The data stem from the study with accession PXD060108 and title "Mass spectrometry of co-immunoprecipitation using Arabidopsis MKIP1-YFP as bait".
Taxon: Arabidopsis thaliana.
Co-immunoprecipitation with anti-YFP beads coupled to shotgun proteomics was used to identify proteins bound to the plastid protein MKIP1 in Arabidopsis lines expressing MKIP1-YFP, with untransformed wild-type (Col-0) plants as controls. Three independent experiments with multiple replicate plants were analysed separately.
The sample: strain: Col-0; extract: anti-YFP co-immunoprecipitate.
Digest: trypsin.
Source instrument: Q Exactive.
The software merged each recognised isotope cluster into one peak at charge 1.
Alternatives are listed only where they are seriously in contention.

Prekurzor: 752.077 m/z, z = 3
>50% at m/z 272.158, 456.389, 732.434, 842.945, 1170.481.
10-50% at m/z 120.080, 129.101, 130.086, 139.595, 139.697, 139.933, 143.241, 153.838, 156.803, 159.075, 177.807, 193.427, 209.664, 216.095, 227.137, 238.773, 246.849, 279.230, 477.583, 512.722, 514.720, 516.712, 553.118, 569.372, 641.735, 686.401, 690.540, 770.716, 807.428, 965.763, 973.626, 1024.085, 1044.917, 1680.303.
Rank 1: SALAGGLASALSTSLMHPIDTIK
Match probability: 0.60
Neutral mass: 2253.209 Da
Marked peaks: 129.101 (y1-H2O) | 130.086 (y1-NH3) | 159.075 (b2) | 272.158 (b3) | 686.401 (y6) | 807.428 (y15²⁺) | 842.945 (y16²⁺)